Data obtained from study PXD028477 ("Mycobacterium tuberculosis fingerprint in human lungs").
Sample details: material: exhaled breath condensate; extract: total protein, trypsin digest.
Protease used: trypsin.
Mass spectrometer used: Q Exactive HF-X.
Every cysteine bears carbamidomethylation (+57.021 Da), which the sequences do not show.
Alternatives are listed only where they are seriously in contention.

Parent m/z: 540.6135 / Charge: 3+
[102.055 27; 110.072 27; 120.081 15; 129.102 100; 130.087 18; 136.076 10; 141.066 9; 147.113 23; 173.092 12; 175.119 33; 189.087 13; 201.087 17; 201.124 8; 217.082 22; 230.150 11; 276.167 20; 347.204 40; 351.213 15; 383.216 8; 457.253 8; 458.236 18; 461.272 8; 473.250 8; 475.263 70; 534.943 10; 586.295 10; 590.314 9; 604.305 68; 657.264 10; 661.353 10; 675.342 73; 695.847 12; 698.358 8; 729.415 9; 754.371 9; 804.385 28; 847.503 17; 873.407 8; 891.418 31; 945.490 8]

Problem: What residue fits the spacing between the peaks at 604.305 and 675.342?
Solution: Difference 71.037, in line with alanine (A) (residue mass 71.037).

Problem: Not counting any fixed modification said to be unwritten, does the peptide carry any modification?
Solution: Yes; deamidation on Q4.

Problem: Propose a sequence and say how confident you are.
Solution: TKKQ[+0.9840]ELSEAEQATR
Confidence in the match: high, 90%

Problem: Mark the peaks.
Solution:
m/z 675.342: y6
m/z 475.263: y4
m/z 604.305: y5
m/z 347.204: y3
m/z 175.119: y1
m/z 891.418: y8
m/z 804.385: y7
m/z 102.055: imm(E)
m/z 217.082: SE internal
m/z 276.167: y2
m/z 458.236: y4-17
m/z 201.087: EA internal
m/z 189.087: SE-28 internal
m/z 173.092: AT internal
m/z 695.847: y12^2+
m/z 230.150: b2
m/z 586.295: y5-18
m/z 534.943: precursor-17^3+
m/z 729.415: b6
m/z 945.490: b8
m/z 873.407: y8-18
m/z 201.124: LS internal
m/z 473.250: b8^2+
m/z 457.253: y4-18

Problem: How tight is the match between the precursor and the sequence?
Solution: That is an error of +1.5 ppm, since the calculated m/z is 540.6127.

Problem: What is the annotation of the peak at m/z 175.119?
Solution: The annotation at m/z 175.119 is y1, which stands for the last residue (R), charge 1+.

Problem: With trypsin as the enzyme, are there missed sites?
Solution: 2: after K2 and K3.